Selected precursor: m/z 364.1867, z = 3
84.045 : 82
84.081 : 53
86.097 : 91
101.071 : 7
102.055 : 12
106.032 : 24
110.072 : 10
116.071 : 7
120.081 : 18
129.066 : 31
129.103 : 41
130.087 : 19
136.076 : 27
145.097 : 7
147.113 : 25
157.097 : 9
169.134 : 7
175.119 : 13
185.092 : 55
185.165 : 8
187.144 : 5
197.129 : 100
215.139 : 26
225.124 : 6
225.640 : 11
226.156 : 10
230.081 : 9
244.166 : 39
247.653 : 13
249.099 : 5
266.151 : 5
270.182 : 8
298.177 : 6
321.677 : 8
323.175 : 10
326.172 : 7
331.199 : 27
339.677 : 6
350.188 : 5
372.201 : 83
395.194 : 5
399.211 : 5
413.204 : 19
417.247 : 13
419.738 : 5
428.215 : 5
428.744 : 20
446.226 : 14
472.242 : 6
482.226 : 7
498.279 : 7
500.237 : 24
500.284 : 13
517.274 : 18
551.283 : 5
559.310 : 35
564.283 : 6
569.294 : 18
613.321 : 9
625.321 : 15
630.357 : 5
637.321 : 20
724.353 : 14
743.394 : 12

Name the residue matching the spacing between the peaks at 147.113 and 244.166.
It works out to 97.053, which fits proline (P) (residue mass 97.053).

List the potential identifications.
- [Acetyl]-IDFNLN[Deamidated]SPK - 0.99

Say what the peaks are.
imm K-NH3 84.081
imm L/I 86.097
imm F 120.081
y1-H2O 129.103
y1-NH3 130.087
y1 147.113
y3-H2O++ 157.097
y6+++ 225.124
y2-H2O 226.156
y2 244.166
y3 331.199
int. LN[Deamidated]SP 413.204
y4-H2O 428.215
y4 446.226
y5 559.310